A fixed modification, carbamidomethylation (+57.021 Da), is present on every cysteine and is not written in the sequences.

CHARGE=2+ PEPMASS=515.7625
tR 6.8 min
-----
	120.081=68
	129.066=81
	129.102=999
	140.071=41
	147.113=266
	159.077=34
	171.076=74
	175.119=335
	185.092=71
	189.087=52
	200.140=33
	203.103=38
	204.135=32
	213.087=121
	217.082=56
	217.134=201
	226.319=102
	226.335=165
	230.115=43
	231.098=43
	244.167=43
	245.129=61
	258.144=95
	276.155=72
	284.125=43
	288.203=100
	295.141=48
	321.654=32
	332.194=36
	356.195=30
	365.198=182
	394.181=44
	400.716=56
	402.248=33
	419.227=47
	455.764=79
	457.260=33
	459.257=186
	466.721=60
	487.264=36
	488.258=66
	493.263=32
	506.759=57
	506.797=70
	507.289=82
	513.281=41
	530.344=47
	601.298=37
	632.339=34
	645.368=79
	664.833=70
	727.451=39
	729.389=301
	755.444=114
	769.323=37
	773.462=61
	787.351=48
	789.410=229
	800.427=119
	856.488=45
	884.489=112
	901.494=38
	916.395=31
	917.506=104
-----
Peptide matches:
- ETAPERAEK - 0.99
Modifications: none
Chemical formula: C42H71N13O17
Calculated mass: 1029.5091 Da
Precursor mass error: +1.3 ppm
Matched intensity: 41%
Backbone bonds with an ion: 5 of 8
Protein match: Microtubule-associated protein 2 (Map2, P15146)
Position in protein: 1012-1020
Organism: Rattus norvegicus
Neutral mass: 1029.510 Da
Order taken from the database: E1-T2, E5-A7
Marked peaks: y1-H2O at 129.102; y1 at 147.113; a2 at 203.103; b2-H2O at 213.087; b2 at 231.098; y2-H2O at 258.144; y2 at 276.155; b3-H2O at 284.125; y6-H2O^2 at 356.195; y6^2 at 365.198; y7^2 at 400.716; parent-H2O^2 at 506.759; y5 at 632.339; y6 at 729.389; y7 at 800.427

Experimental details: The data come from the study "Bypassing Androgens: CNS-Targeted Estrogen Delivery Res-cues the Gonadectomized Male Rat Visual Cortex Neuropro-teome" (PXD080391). Origin (species): Rattus norvegicus. Experimental condition: strain: Brown Norway; material: visual cortex; treatment: orchiectomy. For digestion, trypsin was used. The instrument used was Orbitrap Exploris 480.